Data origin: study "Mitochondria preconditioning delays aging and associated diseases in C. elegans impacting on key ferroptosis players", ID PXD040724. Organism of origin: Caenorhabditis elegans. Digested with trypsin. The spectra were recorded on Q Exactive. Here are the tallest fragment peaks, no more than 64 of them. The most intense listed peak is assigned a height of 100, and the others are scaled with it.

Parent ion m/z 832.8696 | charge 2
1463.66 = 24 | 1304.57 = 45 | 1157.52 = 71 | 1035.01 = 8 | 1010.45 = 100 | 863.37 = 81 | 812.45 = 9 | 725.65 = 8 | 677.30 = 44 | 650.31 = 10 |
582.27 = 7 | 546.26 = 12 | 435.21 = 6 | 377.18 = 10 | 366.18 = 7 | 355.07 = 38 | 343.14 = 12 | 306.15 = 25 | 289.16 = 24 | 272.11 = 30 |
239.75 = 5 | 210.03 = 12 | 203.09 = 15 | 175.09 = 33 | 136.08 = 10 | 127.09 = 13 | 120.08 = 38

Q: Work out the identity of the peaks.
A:
120.08 → F immonium
175.09 → a2
203.09 → b2
272.11 → b3-H2O
289.16 → y2
306.15 → int. SAF
343.14 → b4-H2O
366.18 → int. AFF
546.26 → y4
677.30 → y5
863.37 → y6
1010.45 → y7
1157.52 → y8
1304.57 → y9

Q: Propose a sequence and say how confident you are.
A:
1. AMSAFFFWMQENR (near certain)

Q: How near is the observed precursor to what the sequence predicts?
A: By calculation the m/z is 832.8711, which means an error of -1.7 ppm.

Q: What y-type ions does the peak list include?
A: y2, y4, y5, y6, y7, y8 and y9.

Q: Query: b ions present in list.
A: b2.